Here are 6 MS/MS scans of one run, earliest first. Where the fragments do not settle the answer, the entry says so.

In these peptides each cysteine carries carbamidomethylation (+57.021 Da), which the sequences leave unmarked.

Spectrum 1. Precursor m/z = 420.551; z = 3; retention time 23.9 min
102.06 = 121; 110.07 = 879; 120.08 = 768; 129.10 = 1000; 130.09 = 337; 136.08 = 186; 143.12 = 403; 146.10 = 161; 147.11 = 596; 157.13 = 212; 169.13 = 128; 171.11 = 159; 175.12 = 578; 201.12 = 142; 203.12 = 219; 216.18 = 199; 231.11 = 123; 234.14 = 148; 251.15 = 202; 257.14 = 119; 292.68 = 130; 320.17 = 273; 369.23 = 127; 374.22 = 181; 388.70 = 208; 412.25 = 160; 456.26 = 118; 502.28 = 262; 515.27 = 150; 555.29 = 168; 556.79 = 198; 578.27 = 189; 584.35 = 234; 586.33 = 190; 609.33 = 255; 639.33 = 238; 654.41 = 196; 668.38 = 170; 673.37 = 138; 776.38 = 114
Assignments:
  175.12 y1
  374.22 y3
  502.28 y4
  639.33 y5
  320.17 y5^2
  776.38 y6
  388.70 y6^2
  515.27 y9^2
  231.11 b2
  146.10 a1
  203.12 a2
  110.07 imm H
  120.08 imm F
ID: (+26.02)-FGGPVHHQAQR
Chance of being right: 40%
Also possible: anything else (60%)
Neutral mass: 1258.631 Da

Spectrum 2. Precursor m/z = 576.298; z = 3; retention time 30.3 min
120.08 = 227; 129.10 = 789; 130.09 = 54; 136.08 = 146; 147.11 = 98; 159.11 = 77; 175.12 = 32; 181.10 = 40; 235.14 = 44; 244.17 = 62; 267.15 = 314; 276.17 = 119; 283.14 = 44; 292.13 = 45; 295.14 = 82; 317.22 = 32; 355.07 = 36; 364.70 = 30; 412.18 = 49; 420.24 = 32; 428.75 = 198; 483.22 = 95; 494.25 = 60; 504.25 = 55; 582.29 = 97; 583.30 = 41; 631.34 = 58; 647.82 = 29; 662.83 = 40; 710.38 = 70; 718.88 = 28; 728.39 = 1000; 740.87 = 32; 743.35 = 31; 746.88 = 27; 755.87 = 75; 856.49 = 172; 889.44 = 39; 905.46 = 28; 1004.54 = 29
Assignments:
  147.11 y1
  244.17 y2
  743.35 y7
  292.13 b2
  129.10 y1-H2O
  130.09 y1-NH3
  136.08 imm Y
ID: YQLSIHKNPN(+0.98)ASEPK
Chance of being right: 50%
Also possible: anything else (50%)
Neutral mass: 1725.872 Da

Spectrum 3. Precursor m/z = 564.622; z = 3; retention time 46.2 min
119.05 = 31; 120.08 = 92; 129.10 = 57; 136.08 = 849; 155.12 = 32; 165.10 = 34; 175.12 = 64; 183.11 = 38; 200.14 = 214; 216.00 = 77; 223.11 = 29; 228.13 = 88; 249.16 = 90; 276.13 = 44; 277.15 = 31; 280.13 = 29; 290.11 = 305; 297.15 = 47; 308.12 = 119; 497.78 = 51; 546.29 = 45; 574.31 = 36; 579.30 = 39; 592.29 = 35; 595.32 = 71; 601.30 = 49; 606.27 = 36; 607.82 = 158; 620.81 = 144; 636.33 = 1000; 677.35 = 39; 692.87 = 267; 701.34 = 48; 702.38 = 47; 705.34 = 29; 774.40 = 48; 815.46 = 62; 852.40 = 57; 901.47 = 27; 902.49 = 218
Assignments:
  175.12 y1
  595.32 y5
  497.78 y9^2
  579.30 y10^2
  607.82 y11^2
  636.33 y12^2
  692.87 y13^2
  774.40 y14^2
  308.12 b3
  290.11 b3-H2O
  280.13 a3
  228.13 LGG internal
  249.16 YL-CO internal
  277.15 YL internal
  136.08 imm Y
ID: GSYLGGYSAGR(+28.03)GIYSR
Chance of being right: 85%
Also possible: anything else (15%)
Molecular formula: C75H114N22O23; Bonds covered: 8 of 15; Neutral mass: 1690.844 Da; Order taken from the database: G1-S2, S8-R11, G12-S15

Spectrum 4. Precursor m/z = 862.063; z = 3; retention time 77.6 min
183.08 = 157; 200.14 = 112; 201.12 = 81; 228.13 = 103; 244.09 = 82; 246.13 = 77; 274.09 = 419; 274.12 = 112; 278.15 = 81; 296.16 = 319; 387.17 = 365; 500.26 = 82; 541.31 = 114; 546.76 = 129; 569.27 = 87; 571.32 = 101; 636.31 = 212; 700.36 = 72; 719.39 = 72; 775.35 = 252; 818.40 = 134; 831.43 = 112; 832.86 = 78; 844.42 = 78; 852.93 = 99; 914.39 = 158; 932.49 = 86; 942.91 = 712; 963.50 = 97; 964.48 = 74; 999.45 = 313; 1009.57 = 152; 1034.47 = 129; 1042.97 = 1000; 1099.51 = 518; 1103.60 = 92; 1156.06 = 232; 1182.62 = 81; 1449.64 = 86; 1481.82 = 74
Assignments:
  636.31 y5
  546.76 y9^2
  775.35 y13^2
  832.86 y14^2
  914.39 y15^2
  942.91 y16^2
  999.45 y17^2
  1042.97 y18^2
  1099.51 y19^2
  1156.06 y20^2
  274.09 b2
  387.17 b3
  500.26 b4
  700.36 b6
  1034.47 y18-NH3^2
  569.27 b5-H2O
  201.12 IS internal
  244.09 EN internal
  246.13 CL-CO internal
  274.12 CL internal
ID: (+42.01)-ACLISLGYDVENDRQGDAEFNR
Chance of being right: 40%
Also possible: anything else (60%)
Neutral mass: 2583.167 Da

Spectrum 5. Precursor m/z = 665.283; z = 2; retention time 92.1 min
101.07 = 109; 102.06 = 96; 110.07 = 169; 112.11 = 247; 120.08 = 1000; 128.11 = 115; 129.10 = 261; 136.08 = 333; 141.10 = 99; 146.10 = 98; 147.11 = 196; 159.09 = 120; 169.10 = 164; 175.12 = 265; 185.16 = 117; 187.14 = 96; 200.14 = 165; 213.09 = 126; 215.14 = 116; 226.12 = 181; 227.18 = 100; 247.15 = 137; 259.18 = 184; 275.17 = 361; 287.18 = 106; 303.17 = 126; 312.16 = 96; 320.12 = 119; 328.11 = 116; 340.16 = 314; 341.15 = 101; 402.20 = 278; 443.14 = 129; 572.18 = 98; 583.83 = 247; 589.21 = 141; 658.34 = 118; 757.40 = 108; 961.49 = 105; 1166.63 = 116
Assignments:
  589.21 y5
  287.18 b2
  402.20 b3
  572.18 y5-NH3
  112.11 a1
  259.18 a2
  328.11 PDD internal
  340.16 PQN internal
  101.07 imm Q
  102.06 imm E
  120.08 imm F
ID: (+26.02)-IFDPQNPDDNE
Chance of being right: 35%
Also possible: anything else (65%)
Neutral mass: 1328.551 Da

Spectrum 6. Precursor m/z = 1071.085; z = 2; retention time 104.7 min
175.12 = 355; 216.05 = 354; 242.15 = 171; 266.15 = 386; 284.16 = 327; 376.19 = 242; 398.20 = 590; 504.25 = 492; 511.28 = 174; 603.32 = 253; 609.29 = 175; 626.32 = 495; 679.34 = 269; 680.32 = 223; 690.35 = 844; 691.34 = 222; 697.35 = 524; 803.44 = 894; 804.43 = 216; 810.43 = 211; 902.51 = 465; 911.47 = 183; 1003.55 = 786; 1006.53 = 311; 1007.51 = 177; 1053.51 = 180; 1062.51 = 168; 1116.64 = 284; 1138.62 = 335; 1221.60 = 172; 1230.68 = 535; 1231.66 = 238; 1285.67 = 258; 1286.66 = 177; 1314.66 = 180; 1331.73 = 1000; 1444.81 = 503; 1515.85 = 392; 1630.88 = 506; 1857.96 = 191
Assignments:
  175.12 y1
  376.19 y3
  504.25 y4
  603.32 y5
  690.35 y6
  803.44 y7
  902.51 y8
  1003.55 y9
  1116.64 y10
  1230.68 y11
  1331.73 y12
  1444.81 y13
  1515.85 y14
  1630.88 y15
  284.16 b2
  398.20 b3
  511.28 b4
  626.32 b5
  697.35 b6
  810.43 b7
  911.47 b8
  1138.62 b10
  266.15 b2-H2O
  609.29 b5-NH3
  679.34 b6-H2O
  680.32 b6-NH3
  1007.51 b9-H2O
ID: (+42.01)-LQNLDALTNLTVLSVQSNR
Chance of being right: 60%
Also possible: anything else (40%)
Neutral mass: 2140.155 Da

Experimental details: Derived from Mus musculus. Digestion: trypsin. The peptide ions were fragmented by HCD.